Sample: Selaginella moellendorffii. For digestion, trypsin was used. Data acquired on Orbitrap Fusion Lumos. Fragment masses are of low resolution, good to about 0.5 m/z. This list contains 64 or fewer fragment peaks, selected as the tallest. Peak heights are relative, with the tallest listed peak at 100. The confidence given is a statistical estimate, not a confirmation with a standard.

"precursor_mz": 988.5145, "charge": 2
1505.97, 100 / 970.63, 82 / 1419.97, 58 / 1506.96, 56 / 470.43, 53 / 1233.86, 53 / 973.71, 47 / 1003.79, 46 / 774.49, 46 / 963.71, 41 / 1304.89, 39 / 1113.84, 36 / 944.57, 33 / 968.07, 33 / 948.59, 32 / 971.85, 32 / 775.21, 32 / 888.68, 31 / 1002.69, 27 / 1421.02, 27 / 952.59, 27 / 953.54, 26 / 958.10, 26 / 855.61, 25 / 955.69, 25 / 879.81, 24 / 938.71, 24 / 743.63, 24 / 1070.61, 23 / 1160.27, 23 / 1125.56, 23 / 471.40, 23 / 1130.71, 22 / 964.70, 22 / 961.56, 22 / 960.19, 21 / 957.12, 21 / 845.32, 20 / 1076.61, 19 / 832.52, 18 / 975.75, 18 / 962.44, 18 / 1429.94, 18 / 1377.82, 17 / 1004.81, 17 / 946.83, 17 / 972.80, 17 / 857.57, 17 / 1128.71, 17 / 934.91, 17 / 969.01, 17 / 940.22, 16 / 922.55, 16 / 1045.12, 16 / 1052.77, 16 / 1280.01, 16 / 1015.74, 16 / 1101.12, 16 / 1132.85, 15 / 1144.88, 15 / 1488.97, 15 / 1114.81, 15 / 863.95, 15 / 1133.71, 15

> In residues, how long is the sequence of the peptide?
A total of 19 residues.

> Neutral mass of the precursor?
In daltons, 1975.014, from (m/z − 1.00728) × 2.

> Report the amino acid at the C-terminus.
Lysine (K).

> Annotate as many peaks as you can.
946.83 (y9), 1003.79 (y10), 1132.85 (y11), 1233.86 (y12), 1304.89 (y13), 1419.97 (y14), 774.49 (y15^2), 888.68 (y17^2), 743.63 (b7), 973.71 (b9), 1144.88 (b11), 1429.94 (b14), 955.69 (b9-H2O), 1002.69 (a10), 1004.81 (y10 iso1), 1421.02 (y14 iso1)

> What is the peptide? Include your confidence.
{"TVLDKDATEGNALTETGIK": "high, 99%"}

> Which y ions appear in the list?
y9, y10, y11, y12, y13, y14, y15 and y17.

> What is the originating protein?
etheroleic acid synthase (CYP74K2, D8S630), residues 194 to 212; number of other genes with the same peptide: 3.

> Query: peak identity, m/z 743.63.
m/z 743.63 = b7; the first 7 residues (TVLDKDA), charge 1+.